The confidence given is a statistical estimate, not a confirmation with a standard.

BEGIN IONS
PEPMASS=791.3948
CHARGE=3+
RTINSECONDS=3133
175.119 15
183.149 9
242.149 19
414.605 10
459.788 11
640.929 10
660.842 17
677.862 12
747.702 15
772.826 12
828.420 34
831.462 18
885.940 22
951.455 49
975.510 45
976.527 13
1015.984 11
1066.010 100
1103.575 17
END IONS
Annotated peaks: 175.12 [y1 +R]; 831.46 [y8]; 975.51 [y10 +SG]; 1103.58 [y11 +Q]; 885.94 [y17++]; 951.46 [y18++ +M]; 1066.01 [y20++ +TQ]; 242.15 [b2 +IQ]
Top candidate: IQTQMDVVNAFQSGSSIQGALR and a sodium ion in place of a proton (+21.982 Da), position not fixed by the fragments (40%)

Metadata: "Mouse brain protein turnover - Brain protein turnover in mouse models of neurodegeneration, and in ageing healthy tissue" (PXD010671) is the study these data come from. Derived from Mus musculus. Experimental condition: medium: heavy lysine (13C6-lysine) diet. Cleavage enzyme: trypsin. Instrument: Q Exactive; fragmentation: HCD.